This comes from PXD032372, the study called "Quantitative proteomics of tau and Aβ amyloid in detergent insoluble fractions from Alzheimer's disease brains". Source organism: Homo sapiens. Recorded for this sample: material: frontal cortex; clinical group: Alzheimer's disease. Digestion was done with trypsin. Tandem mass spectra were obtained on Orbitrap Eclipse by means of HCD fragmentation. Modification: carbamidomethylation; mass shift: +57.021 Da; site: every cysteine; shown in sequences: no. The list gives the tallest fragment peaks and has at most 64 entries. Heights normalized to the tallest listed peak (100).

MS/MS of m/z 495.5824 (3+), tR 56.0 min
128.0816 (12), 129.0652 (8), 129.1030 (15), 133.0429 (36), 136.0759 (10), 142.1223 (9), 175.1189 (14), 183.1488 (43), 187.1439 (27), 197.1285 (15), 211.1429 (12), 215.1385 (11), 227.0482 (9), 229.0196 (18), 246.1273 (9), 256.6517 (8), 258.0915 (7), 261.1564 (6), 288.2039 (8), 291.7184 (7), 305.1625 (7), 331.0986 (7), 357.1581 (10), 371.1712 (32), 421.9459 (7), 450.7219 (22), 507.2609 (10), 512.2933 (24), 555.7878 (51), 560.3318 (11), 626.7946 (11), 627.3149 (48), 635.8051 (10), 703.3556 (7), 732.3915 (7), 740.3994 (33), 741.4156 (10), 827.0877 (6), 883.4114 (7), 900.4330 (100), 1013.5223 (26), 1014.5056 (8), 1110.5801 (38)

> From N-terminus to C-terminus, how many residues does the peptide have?
Length: 12 residues.

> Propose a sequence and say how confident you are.
1. ITCPICIDSHIR [high, 99%]

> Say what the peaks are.
133.04 is imm(C(cam)) | 175.12 is y1 | 183.15 is int(PI-CO) | 187.14 is a2 | 197.13 is b2-H2O | 211.14 is int(PI) | 215.14 is b2 | 256.65 is y4²⁺ | 258.09 is int(CP) | 288.20 is y2 | 305.16 is y5-H2O²⁺ | 357.16 is b3-H2O | 450.72 is y7²⁺ | 507.26 is y8²⁺ | 512.29 is y4 | 555.79 is y9²⁺ | 626.79 is y10-H2O²⁺ | 627.31 is y5 | 635.81 is y10²⁺ | 740.40 is y6 | 883.41 is y7-NH3 | 900.43 is y7 | 1013.52 is y8 | 1110.58 is y9